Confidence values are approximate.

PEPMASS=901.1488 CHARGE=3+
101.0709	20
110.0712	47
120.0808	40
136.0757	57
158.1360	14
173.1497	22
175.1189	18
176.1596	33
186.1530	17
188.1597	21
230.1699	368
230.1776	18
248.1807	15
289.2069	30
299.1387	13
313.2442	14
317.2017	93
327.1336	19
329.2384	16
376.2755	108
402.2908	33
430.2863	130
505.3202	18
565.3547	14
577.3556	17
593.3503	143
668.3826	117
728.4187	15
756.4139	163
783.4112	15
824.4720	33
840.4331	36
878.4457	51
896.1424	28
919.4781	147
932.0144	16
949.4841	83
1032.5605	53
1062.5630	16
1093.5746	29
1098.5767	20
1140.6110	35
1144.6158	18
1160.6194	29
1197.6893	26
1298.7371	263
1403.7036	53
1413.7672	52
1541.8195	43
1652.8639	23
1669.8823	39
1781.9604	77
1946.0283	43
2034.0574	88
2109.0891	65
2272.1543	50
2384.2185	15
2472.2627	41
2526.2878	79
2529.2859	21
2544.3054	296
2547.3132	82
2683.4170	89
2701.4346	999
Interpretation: (tmt)-SLYYYIQQDTK(tmt)GDYQ(deam)K(tmt)
Confidence: near certain, 99%
Molecular formula: C116[13C]12H192N23[15N]3O37 | Calculated monoisotopic mass: 2700.4255 Da | Precursor mass error: -0.4 ppm | Share of listed intensity explained: 72% | Backbone bonds with an ion: 15 of 15
Peak annotations: 2701.4346 [precursor+], 230.1699 [whole tag], 1298.7371 [y7+], 756.4139 [b4+], 919.4781 [b5+], 593.3503 [b3+], 430.2863 [b2+], 668.3826 [y3+], 376.2755 [y1+], 317.2017 [b1+], 2034.0574 [b13+], 2109.0891 [y13+], 136.0757 [immonium Y], 1403.7036 [b9+], 1032.5605 [b6+], 1413.7672 [y8+], 2272.1543 [y14+], 1541.8195 [y9+], 1946.0283 [y12+], 1669.8823 [y10+], 840.4331 [y5+], 402.2908 [a2+], 289.2069 [a1+], 1160.6194 [b7+], 1197.6893 [y6+], 1652.8639 [y10-NH3+], 101.0709 [immonium Q], 327.1336 [internal YY], 505.3202 [y2+], 728.4187 [a4+], 783.4112 [y4+], 565.3547 [a3+], 299.1387 [internal YY-CO]

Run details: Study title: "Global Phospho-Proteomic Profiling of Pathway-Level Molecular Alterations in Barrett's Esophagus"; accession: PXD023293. Sample species: Homo sapiens. The proteins were cleaved with trypsin. The data come from Q Exactive HF-X. Where isotope peaks gave a fragment's charge, it was converted to its singly charged m/z.